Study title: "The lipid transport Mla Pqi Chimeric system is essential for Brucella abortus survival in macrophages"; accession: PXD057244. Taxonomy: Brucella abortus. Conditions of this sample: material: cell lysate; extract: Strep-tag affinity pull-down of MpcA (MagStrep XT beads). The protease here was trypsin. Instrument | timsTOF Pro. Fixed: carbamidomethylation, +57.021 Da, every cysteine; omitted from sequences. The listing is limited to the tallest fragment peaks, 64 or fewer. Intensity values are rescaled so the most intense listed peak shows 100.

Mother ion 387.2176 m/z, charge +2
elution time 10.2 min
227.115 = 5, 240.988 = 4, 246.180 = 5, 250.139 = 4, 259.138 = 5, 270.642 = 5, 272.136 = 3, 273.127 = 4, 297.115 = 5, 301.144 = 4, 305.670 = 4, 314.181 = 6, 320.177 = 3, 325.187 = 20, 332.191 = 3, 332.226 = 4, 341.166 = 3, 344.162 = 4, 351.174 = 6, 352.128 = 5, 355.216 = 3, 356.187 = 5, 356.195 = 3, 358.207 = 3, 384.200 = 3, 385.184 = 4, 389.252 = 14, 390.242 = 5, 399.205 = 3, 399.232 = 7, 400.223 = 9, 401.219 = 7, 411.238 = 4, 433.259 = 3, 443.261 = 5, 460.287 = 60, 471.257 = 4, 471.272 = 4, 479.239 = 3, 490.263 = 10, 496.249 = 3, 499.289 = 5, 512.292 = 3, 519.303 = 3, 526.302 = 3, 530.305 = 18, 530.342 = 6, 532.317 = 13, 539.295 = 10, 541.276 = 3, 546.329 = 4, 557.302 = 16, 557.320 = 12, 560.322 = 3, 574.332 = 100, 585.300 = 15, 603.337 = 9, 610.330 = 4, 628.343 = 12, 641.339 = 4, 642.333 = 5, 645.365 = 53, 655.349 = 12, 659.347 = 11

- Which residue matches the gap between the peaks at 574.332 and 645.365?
  Observed difference: 71.033. Matching residue: alanine (A). Residue mass: 71.037.

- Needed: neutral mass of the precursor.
  M = (m/z − 1.00728) × 2 = 772.421 Da.

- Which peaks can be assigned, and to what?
  389.252 (y(3) +LTR), 460.287 (y(4) +A), 574.332 (y(5) +N), 645.365 (y(6) +A), 385.184 (b(5)), 259.138 (y(2)-17), 443.261 (y(4)-17), 557.302 (y(5)-17), 628.343 (y(6)-17), 314.181 (y(6)-18(2+)), 400.223 (int NALT)

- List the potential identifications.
  GAANALTR (confidence 99%)

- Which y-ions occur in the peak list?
  y3, y4, y5 and y6.

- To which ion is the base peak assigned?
  m/z 574.332 is labelled y(5), which refers to the last 5 residues (NALTR), charge 1+.

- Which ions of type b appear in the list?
  b5.

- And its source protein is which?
  Protein-export membrane protein SecG (BruAb1_1143, Q57D02), residues 43 to 50.